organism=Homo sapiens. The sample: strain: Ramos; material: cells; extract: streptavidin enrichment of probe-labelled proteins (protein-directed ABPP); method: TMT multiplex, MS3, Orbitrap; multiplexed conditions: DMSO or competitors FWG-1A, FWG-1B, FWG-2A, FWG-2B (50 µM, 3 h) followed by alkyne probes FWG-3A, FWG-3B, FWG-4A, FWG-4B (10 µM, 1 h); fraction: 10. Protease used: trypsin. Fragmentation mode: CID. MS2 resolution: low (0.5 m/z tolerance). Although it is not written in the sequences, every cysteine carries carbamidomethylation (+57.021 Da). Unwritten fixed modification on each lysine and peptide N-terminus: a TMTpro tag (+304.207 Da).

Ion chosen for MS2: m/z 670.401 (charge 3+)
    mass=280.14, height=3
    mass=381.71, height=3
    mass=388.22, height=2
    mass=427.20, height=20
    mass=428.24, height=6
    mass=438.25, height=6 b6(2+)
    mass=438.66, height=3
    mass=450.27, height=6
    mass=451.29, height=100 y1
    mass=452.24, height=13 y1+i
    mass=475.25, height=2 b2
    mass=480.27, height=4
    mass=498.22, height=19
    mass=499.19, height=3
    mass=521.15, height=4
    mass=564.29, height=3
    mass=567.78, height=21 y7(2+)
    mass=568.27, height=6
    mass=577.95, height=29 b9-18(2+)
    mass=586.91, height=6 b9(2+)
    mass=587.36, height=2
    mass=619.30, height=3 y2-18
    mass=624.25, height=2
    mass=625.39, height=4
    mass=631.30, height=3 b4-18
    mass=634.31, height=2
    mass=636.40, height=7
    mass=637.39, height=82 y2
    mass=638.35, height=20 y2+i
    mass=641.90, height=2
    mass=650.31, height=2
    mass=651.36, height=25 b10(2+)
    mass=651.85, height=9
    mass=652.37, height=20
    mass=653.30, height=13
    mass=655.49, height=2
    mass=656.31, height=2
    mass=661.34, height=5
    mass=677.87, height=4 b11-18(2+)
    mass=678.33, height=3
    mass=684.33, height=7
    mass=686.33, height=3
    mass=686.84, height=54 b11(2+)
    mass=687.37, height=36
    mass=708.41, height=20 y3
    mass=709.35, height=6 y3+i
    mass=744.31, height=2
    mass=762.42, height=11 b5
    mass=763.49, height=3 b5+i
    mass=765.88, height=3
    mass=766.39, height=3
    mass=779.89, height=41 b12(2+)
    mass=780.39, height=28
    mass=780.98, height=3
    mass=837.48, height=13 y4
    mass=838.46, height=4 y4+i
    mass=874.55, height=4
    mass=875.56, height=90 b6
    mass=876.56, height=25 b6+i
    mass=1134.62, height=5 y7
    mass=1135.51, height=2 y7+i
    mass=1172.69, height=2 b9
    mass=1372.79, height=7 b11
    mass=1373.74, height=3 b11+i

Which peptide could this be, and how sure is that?
GISSLLPSLEAWK
Confidence: 0.99
Competing matches: none close